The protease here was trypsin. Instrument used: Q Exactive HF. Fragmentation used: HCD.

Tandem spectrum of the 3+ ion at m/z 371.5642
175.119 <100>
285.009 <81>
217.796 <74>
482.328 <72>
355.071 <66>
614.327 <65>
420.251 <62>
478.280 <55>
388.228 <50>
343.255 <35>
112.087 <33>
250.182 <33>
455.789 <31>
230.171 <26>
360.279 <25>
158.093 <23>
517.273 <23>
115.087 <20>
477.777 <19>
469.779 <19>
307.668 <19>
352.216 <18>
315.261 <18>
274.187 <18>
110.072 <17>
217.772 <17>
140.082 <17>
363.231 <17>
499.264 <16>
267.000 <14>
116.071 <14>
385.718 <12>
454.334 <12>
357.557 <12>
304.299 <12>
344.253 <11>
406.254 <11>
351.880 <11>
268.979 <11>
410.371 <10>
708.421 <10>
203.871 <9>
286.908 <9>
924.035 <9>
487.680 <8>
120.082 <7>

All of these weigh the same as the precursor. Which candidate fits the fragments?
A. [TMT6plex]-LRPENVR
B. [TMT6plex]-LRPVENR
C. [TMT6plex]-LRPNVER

The answer is [TMT6plex]-LRPENVR, option A.

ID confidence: 0.99
Peaks accounted for:
| m/z | ion |
|---|---|
| 175.119 | y1 |
| 482.328 | b2-17 |
| 614.327 | y5 |
| 420.251 | b5^2+ |
| 388.228 | y3 |
| 343.255 | b1 |
| 112.087 | imm. R-17 |
| 250.182 | b2^2+ |
| 230.171 | cleaved tag |
| 158.093 | y1-17 |
| 517.273 | y4 |
| 307.668 | y5^2+ |
| 315.261 | a1 |
| 274.187 | y2 |
| 363.231 | b4^2+ |
| 499.264 | y4-18 |
| 385.718 | y6^2+ |
| 708.421 | b4-17 |